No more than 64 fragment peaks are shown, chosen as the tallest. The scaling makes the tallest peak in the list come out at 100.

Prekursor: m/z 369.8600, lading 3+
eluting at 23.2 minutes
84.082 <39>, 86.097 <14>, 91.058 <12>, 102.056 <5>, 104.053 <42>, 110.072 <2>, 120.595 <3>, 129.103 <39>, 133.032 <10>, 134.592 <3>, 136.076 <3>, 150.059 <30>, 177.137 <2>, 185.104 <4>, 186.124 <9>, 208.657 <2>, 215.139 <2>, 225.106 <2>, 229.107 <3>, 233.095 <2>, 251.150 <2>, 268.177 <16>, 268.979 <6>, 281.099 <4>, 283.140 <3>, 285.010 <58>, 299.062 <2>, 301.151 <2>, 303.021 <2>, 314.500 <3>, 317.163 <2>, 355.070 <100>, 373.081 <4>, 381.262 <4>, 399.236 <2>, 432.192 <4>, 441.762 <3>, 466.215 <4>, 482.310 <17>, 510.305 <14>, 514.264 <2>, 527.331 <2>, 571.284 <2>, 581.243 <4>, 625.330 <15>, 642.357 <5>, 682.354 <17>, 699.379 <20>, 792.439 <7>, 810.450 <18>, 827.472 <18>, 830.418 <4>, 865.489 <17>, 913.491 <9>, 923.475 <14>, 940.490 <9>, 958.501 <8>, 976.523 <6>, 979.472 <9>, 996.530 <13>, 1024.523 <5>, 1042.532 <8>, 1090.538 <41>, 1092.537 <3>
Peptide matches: {"KRLEDGKMM": 0.99}
Modifications: none; Elemental formula: C45H82N14O14S2; Calculated mass: 1106.5576 Da; Precursor mass error: +0.5 ppm; Explained intensity: 40%; Bond coverage: 6 of 8; Protein: Ubiquitin D (UBD, O15205); Stretches of unproven order: R2-E4
Fragment ions:
84.082 <39> [Imm-K-NH3], 86.097 <14> [Imm-L/I], 91.058 <12> [?], 102.056 <5> [Imm-E], 104.053 <42> [Imm-M], 110.072 <2> [?], 120.595 <3> [?], 129.103 <39> [?], 133.032 <10> [?], 134.592 <3> [b2-NH3^2+], 136.076 <3> [?], 150.059 <30> [y1], 177.137 <2> [?], 185.104 <4> [?], 186.124 <9> [?], 208.657 <2> [?], 215.139 <2> [?], 225.106 <2> [?], 229.107 <3> [?], 233.095 <2> [?], 251.150 <2> [?], 268.177 <16> [b2-NH3], 268.979 <6> [?], 281.099 <4> [y2], 283.140 <3> [?], 285.010 <58> [?], 299.062 <2> [?], 301.151 <2> [int. DGK], 303.021 <2> [?], 314.500 <3> [?], 317.163 <2> [int. GKM], 355.070 <100> [?], 373.081 <4> [?], 381.262 <4> [b3-NH3], 399.236 <2> [int. RLE], 432.192 <4> [int. DGKM], 441.762 <3> [?], 466.215 <4> [y4], 482.310 <17> [?], 510.305 <14> [b4-NH3], 514.264 <2> [int. RLED], 527.331 <2> [b4], 571.284 <2> [?], 581.243 <4> [y5], 625.330 <15> [b5-NH3], 642.357 <5> [b5], 682.354 <17> [b6-NH3], 699.379 <20> [b6], 792.439 <7> [?], 810.450 <18> [b7-NH3], 827.472 <18> [b7], 830.418 <4> [?], 865.489 <17> [?], 913.491 <9> [?], 923.475 <14> [?], 940.490 <9> [?], 958.501 <8> [?], 976.523 <6> [?], 979.472 <9> [y8], 996.530 <13> [?], 1024.523 <5> [?], 1042.532 <8> [?], 1090.538 <41> [?], 1092.537 <3> [?]

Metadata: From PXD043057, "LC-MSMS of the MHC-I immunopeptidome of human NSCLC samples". Sampled organism(s): Homo sapiens. Recorded for this sample: material: lung tumor tissue; clinical group: non-small cell lung carcinoma; extract: MHC class I immunoprecipitation (W6/32), eluted peptides. No protease was used to prepare these peptides. Data were collected on orbitrap.